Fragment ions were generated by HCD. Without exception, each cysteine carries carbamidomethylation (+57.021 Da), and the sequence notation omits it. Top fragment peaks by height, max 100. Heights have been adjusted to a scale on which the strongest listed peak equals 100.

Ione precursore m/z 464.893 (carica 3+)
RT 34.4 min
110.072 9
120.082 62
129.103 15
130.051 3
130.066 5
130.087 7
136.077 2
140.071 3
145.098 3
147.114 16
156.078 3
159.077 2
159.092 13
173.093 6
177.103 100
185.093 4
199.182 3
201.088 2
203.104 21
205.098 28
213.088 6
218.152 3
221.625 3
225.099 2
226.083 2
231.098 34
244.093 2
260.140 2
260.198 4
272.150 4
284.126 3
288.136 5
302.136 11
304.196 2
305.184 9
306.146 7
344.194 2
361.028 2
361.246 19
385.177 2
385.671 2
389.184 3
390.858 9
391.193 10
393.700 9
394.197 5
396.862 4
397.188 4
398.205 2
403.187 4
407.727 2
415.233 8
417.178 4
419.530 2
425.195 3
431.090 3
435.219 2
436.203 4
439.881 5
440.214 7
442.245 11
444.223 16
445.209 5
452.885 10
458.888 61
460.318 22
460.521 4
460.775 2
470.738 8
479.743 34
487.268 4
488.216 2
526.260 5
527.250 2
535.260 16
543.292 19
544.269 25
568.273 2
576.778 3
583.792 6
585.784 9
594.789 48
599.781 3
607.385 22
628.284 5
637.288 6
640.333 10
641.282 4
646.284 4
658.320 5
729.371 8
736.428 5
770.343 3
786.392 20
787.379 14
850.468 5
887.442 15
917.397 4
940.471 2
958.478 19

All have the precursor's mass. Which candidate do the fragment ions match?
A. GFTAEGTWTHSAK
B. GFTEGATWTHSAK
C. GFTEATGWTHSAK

Selected: C, GFTEATGWTHSAK. Compare the matched b and y ions: 14 for A, 14 for B and 18 for C.

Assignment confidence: almost certain, 99%
Labelled peaks:
- 177.103: a2
- 120.082: immonium F
- 458.888: prec-H2O+++
- 594.789: y11++
- 479.743: y9++
- 231.098: internal TE
- 205.098: b2
- 544.269: y10++
- 203.104: internal TE-CO
- 786.392: y7
- 543.292: y5
- 958.478: y9
- 535.260: y10-H2O++
- 147.114: y1
- 444.223: y8++
- 887.442: y8
- 129.103: y1-H2O
- 159.092: immonium W
- 442.245: y4
- 302.136: internal TEA
- 585.784: y11-H2O++
- 305.184: y3
- 110.072: immonium H
- 393.700: y7++
- 470.738: y9-H2O++
- 729.371: y6
- 130.087: y1-NH3
- 306.146: b3
- 213.088: internal TE-H2O
- 173.093: internal AT
- 526.260: y5-NH3
- 288.136: b3-H2O
- 272.150: y5++
- 396.862: y11+++
- 397.188: internal THSA
- 403.187: internal TEAT
- 417.178: b4-H2O
- 646.284: b7-H2O
- 145.098: internal AT-CO
- 218.152: y2
- 425.195: internal WTH
- 221.625: y4++
- 284.126: internal TEA-H2O
- 488.216: b5-H2O
- 159.077: internal TG
- 435.219: y8-H2O++
- 940.471: y9-H2O
- 201.088: internal EA
- 225.099: internal HS